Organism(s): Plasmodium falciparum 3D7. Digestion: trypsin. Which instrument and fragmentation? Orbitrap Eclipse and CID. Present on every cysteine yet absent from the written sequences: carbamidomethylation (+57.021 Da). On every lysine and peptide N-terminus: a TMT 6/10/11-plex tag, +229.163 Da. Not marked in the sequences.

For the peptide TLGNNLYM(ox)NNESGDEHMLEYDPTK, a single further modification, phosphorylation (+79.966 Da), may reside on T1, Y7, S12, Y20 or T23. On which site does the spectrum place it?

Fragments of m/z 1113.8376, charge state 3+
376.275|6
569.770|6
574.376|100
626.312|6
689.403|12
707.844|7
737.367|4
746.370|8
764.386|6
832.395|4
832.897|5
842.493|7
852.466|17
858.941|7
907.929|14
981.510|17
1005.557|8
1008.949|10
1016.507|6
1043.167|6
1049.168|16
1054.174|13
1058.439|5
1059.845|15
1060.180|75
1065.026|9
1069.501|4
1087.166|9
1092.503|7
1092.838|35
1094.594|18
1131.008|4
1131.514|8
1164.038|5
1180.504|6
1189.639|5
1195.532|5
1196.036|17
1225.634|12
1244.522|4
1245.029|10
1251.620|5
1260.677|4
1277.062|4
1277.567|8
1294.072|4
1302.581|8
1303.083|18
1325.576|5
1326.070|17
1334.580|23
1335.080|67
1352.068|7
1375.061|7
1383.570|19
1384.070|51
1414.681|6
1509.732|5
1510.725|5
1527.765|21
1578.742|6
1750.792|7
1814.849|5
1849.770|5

The site is S12, that is, TLGNNLYM(ox)NNES(ph)GDEHMLEYDPTK. ion(s): b7 at 1005.557 and b11 at 1509.732 | fits: S12 | does not fit: Y7. When tested against y5 at 852.466, y6 at 981.510 and y7 at 1094.594, the placement at S12 holds and the placement at Y20 does not. b6 at 842.493, b7 at 1005.557 and b11 at 1509.732 can be explained by S12 but not by T1.

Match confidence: confident, 99%
Ion assignments: y3 at 574.376; b21-H3PO4 2+ isotope at 1335.080; b21 2+ isotope at 1384.070; b21-H3PO4 2+ at 1334.580; b21 2+ at 1383.570; y7 at 1094.594; y6 at 981.510; y5 at 852.466; y4 at 689.403; y8 at 1225.634; b16-H3PO4 2+ at 1008.949; b19 2+ isotope at 1245.029; b18-H3PO4 2+ isotope at 1131.514; b7 at 1005.557; b20-H3PO4 2+ isotope at 1277.567; y10 2+ at 746.370; precursor-CH4SO 3+ at 1092.503; b6 at 842.493; b21-NH3 2+ at 1375.061; b14-H3PO4 at 1750.792; b12-H3PO4 at 1578.742; y1 at 376.275; y12 2+ isotope at 832.897; b11 isotope at 1510.725; b11 at 1509.732; b19-H3PO4 2+ at 1195.532; y10-H2O 2+ at 737.367; b19 2+ at 1244.522; b20-H3PO4 2+ at 1277.062; b18-H3PO4 2+ at 1131.008; y12 2+ at 832.395